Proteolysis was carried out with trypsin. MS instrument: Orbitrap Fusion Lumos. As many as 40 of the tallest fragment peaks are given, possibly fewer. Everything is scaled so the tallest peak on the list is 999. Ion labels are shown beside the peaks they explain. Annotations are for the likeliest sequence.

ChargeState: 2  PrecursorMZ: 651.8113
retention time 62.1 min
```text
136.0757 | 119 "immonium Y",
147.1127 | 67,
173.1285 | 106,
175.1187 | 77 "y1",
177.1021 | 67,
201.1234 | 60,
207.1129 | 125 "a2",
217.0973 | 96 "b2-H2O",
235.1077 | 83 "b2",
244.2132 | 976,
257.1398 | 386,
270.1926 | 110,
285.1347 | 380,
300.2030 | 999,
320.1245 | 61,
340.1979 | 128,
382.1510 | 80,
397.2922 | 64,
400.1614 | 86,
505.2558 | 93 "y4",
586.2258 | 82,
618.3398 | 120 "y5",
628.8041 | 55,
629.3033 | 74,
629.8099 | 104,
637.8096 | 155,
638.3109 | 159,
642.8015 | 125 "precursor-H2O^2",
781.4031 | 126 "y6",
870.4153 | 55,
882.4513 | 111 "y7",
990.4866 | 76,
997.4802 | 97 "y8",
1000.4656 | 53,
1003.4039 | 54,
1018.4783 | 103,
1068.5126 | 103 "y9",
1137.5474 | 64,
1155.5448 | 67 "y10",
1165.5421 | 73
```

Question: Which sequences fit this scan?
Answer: FSADTYLAC(cam)VR
Confidence in the match: 99%

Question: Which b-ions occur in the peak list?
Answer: b2.

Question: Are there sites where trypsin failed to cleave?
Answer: None.

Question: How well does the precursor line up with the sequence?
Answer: We calculate m/z 651.8110, so the error is +0.5 ppm.